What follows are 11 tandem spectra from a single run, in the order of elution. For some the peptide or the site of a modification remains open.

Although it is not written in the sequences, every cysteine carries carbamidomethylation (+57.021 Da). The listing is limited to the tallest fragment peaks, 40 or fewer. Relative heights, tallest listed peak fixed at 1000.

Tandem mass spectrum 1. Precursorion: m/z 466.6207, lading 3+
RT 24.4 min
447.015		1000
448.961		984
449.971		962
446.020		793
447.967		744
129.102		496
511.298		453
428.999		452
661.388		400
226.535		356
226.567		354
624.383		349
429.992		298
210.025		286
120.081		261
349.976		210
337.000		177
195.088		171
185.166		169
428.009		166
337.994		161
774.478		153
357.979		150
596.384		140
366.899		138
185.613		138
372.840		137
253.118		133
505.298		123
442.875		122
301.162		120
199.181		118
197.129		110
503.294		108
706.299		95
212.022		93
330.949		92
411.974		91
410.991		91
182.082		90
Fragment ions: [(129.102, "y1-H2O"), (511.298, "b5"), (661.388, "y6"), (624.383, "b6"), (774.478, "y7"), (596.384, "a6"), (505.298, "y4"), (301.162, "b3")]
Sequence: RGSPLLIGVKTEK
Confidence: 0.90
PTMs: none
Elemental formula: C62H112N18O18
Matched intensity: 19%
Bonds covered: 5 of 12
Neutral mass: 1396.840 Da
Residues whose order the peaks leave open: R1-S3, P4-L5, G8-V9, K10-K13

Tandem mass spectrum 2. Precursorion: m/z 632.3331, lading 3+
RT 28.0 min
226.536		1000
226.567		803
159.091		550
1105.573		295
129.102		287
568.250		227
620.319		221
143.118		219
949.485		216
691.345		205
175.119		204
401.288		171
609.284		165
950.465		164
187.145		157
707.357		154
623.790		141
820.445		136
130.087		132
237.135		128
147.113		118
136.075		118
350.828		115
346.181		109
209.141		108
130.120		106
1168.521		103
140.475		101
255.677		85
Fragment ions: [(1105.573, "y10"), (129.102, "y1-H2O"), (620.319, "b7"), (949.485, "y8"), (691.345, "b8"), (707.357, "y6"), (820.445, "y7"), (130.087, "y1-NH3"), (237.135, "b2"), (147.113, "y1"), (346.181, "b8^2+"), (209.141, "a2")]
Sequence: HVSPAGAAVGVELSDTEKK
Confidence: 0.90
PTMs: none
Elemental formula: C81H135N23O29
Matched intensity: 32%
Bonds covered: 8 of 18
Protein match: MGS-like domain-containing protein (FOMPIDRAFT_1060110, S8ECN6)
Neutral mass: 1893.977 Da
Residues whose order the peaks leave open: H1-V2, S3-A7, G10-V11, S14-K18

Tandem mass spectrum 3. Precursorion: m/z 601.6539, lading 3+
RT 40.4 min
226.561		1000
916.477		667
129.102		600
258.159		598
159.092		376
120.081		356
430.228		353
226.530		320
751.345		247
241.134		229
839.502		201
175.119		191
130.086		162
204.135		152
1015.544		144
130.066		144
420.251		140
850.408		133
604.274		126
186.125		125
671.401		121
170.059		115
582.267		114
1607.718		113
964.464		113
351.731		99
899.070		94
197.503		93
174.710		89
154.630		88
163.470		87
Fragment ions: [(129.102, "y1-H2O"), (120.081, "F immonium"), (430.228, "y4"), (751.345, "b7"), (839.502, "y8"), (130.086, "y1-NH3"), (204.135, "y2"), (420.251, "y8^2+"), (850.408, "b8"), (604.274, "b6"), (186.125, "y2-H2O"), (671.401, "y6"), (964.464, "b9")]
Sequence: KMGATDFVNPAKLPEGK
Confidence: 0.90
PTMs: none
Elemental formula: C80H131N21O24S
Matched intensity: 38%
Bonds covered: 7 of 16
Protein match: S-(hydroxymethyl)glutathione dehydrogenase (FOMPIDRAFT_1022702, S8EE42)
Neutral mass: 1801.940 Da
Residues whose order the peaks leave open: K1-D6, P10-A11, K12-L13, P14-E15, G16-K17

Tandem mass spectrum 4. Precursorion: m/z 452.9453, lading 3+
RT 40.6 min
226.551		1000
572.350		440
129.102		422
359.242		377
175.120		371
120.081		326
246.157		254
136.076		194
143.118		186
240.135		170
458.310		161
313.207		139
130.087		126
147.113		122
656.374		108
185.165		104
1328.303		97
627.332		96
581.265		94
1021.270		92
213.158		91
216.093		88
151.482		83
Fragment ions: [(572.350, "y5"), (359.242, "y3"), (175.120, "y1"), (246.157, "y2"), (240.135, "b2-H2O"), (458.310, "y4"), (656.374, "y6-NH3")]
Sequence: EKVLITTNVIAR
Confidence: 0.90
PTMs: none
Elemental formula: C60H109N17O18
Matched intensity: 37%
Bonds covered: 5 of 11
Neutral mass: 1355.814 Da
Residues whose order the peaks leave open: E1-T7

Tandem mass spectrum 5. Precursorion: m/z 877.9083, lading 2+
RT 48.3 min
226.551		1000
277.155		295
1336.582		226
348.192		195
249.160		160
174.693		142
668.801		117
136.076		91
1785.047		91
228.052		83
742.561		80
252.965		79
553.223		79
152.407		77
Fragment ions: [(277.155, "b2"), (1336.582, "y12"), (348.192, "b3"), (249.160, "a2"), (668.801, "y12^2+"), (136.076, "Y immonium")]
Sequence: YLAAPSGSVMDEQCVK
Confidence: 0.60
Neutral mass: 1753.802 Da

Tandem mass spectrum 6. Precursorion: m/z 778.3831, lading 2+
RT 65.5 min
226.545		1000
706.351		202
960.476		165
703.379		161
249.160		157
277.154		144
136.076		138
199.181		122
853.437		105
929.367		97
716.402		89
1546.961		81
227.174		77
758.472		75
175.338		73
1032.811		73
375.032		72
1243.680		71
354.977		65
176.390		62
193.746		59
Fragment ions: [(706.351, "y6"), (199.181, "a2"), (853.437, "y7"), (227.174, "b2")]
Sequence: LLM[Oxidation]TNNFPEFTGR
Confidence: 0.90
PTMs: oxidation on M3
Elemental formula: C69H106N18O21S
Matched intensity: 16%
Bonds covered: 3 of 12
Neutral mass: 1554.752 Da
Residues whose order the peaks leave open: M3-N6, P8-R13

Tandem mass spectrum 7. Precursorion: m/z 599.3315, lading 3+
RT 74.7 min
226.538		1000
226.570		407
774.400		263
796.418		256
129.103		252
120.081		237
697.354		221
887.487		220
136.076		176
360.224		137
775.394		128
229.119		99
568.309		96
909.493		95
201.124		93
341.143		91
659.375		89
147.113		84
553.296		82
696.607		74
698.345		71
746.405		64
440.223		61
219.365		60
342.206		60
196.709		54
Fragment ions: [(774.400, "y7"), (796.418, "b7"), (129.103, "y1-H2O"), (697.354, "b6"), (887.487, "y8"), (360.224, "y3"), (229.119, "b2"), (201.124, "a2"), (659.375, "y6"), (147.113, "y1"), (553.296, "PENVL internal")]
Sequence: DLKPENVLLDADLNVK
Confidence: 0.99
PTMs: none
Elemental formula: C79H134N20O27
Matched intensity: 40%
Bonds covered: 8 of 15
Neutral mass: 1794.973 Da
Residues whose order the peaks leave open: D1-L2, K3-N6, A11-L13, N14-V15

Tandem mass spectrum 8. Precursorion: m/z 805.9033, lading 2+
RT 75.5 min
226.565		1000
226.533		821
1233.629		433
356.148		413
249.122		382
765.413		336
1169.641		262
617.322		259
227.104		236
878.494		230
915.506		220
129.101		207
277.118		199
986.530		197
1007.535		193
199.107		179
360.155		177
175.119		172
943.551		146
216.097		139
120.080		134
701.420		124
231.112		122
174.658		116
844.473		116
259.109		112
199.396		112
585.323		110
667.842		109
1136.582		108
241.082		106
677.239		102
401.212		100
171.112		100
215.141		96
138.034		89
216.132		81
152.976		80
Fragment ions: [(1233.629, "y11"), (249.122, "a2"), (765.413, "y7"), (1169.641, "y11-CH4SO"), (617.322, "y11^2+"), (878.494, "y8"), (129.101, "y1-H2O"), (277.118, "b2"), (1007.535, "y9"), (360.155, "b3-H2O"), (120.080, "F immonium"), (259.109, "b2-H2O"), (585.323, "y11-CH4SO^2+"), (667.842, "y12^2+"), (1136.582, "y10")]
Sequence: EFTPEEISAM[Oxidation]VLTK
Confidence: 0.90
PTMs: oxidation on M10
Elemental formula: C71H115N15O25S
Matched intensity: 40%
Bonds covered: 6 of 13
Neutral mass: 1609.792 Da
Residues whose order the peaks leave open: E1-F2, S8-K14

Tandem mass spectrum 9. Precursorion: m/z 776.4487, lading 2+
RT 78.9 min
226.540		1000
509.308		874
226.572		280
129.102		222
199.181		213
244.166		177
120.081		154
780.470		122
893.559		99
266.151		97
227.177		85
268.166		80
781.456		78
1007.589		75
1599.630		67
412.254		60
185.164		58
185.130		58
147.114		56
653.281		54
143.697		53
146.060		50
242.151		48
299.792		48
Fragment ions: [(509.308, "y5"), (129.102, "y1-H2O"), (199.181, "a2"), (244.166, "y2"), (120.081, "F immonium"), (780.470, "y8"), (893.559, "y9"), (266.151, "PPA internal"), (227.177, "b2"), (268.166, "GIP internal"), (1007.589, "y10"), (412.254, "y4"), (147.114, "y1")]
Sequence: LLGNFNLTGIPPAPK
Confidence: 0.99
PTMs: none
Elemental formula: C73H118N18O19
Matched intensity: 56%
Bonds covered: 8 of 14
Neutral mass: 1550.883 Da
Residues whose order the peaks leave open: G3-F5, T8-I10, P12-A13

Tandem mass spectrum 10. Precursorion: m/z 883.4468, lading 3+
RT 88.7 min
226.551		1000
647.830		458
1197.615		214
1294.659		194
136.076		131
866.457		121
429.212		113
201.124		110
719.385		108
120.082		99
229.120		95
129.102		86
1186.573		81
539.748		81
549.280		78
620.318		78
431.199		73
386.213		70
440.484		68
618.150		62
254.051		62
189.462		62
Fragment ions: [(647.830, "y11^2+"), (1197.615, "y10"), (1294.659, "y11"), (136.076, "Y immonium"), (866.457, "y7"), (429.212, "PPYA internal"), (201.124, "a2"), (719.385, "y6"), (120.082, "F immonium"), (229.120, "b2"), (549.280, "y4"), (620.318, "y5"), (431.199, "b4"), (386.213, "y3")]
Sequence: DLMATAKPYYISPPYAFVAYPNR
Confidence: 0.90
PTMs: none
Elemental formula: C126H182N28O33S
Matched intensity: 56%
Bonds covered: 9 of 22
Protein match: Saccharopine dehydrogenase [NADP(+), L-glutamate-forming] (DAEQUDRAFT_678450, A0A165LK28)
Neutral mass: 2647.319 Da
Residues whose order the peaks leave open: D1-L2, M3-A4, T5-S12, P14-A16, P21-R23

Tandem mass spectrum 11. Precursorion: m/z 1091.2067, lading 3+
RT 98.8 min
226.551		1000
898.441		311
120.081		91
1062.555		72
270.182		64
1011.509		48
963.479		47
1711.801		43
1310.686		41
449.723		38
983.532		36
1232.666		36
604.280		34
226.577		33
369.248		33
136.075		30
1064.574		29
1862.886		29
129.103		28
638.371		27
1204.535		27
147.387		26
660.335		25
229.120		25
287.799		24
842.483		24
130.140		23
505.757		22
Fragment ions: [(120.081, "F immonium"), (1062.555, "b10"), (963.479, "b9"), (1711.801, "y13"), (1232.666, "b12"), (604.280, "y4"), (136.075, "Y immonium"), (1064.574, "b20-H2O^2+"), (129.103, "y1-H2O")]
Sequence: NALLHGDIEVVAVNDPFIDLEYMVYM[Oxidation]FK
Confidence: 0.55
Neutral mass: 3270.598 Da

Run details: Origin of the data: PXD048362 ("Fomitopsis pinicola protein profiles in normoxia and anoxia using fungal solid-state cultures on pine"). The sample derives from Fomitopsis pinicola. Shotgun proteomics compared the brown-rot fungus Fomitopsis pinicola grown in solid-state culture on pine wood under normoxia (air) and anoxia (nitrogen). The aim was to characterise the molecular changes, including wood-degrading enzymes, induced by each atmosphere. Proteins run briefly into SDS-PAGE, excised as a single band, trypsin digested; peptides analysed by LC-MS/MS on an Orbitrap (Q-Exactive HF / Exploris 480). Cleaved with trypsin. Instrument | Orbitrap Exploris 480.